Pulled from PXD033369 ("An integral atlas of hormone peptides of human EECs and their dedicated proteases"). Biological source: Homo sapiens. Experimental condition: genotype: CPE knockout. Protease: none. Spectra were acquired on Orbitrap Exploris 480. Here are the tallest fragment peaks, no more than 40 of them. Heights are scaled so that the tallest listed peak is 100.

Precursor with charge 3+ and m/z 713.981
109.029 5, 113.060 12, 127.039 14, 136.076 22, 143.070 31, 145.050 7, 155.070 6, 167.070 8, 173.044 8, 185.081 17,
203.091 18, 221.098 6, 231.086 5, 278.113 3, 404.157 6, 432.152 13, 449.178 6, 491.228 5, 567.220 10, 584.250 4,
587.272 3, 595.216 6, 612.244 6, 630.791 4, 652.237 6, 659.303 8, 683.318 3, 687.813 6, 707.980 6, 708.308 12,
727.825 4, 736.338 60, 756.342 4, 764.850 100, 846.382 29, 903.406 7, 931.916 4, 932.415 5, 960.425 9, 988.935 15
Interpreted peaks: 587.272 is y12^2; 630.791 is y13^2 +S; 659.303 is y14^2 +G; 687.813 is y15^2 +G; 736.338 is y16^2 +P; 764.850 is y17^2 +G; 846.382 is y18^2 +Y; 903.406 is y19^2 +N; 931.916 is y20^2 +G; 960.425 is y21^2 +G; 988.935 is y22^2 +G; 278.113 is b3 +YGG; 449.178 is b5 +GN; 612.244 is b6 +Y; 727.825 is y16-NH3^2; 756.342 is y17-NH3^2; 432.152 is b5-NH3; 595.216 is b6-NH3; 652.237 is b7-NH3; 584.250 is a6; 707.980 is precursor-H2O^3; 708.308 is precursor-NH3^3; 136.076 is immonium Y; 932.415 is y20^2 M+1
Match: YGGGNYGPGGSGGSGGYGGRSRY
Est. probability: 0.99
Formula: C90H126N30O32; Calculated monoisotopic mass: 2138.9154 Da; Bonds covered: 11 of 22; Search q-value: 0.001; From protein: Heterogeneous nuclear ribonucleoproteins A2/B1 (HNRNPA2B1, P22626); Order not fixed by the main ion series: G12-Y23